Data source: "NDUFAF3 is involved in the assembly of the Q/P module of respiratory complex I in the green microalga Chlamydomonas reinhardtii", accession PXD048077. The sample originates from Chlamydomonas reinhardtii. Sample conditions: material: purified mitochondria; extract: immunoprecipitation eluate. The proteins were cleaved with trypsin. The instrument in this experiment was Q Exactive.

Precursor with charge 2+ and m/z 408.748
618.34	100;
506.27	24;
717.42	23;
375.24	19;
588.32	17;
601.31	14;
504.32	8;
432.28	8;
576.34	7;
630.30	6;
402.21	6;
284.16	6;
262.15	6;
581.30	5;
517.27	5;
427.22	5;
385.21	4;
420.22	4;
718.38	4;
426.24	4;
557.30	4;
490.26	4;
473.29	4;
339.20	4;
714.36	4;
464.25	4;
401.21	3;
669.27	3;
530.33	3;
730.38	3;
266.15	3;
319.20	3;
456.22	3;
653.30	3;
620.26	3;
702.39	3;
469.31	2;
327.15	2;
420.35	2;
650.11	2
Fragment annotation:
  319.20 y3
  385.21 b4
  432.28 y4
  601.31 y6-NH3
  618.34 y6
  717.42 y7
Proposed sequence: VVDALTAK, probability 90%
Modified residues: none; Molecular formula: C36H65N9O12; Theoretical neutral mass: 815.4753 Da; Share of listed intensity explained: 45%; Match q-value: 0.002; Species: Chlamydomonas reinhardtii; Measured neutral mass: 815.481 Da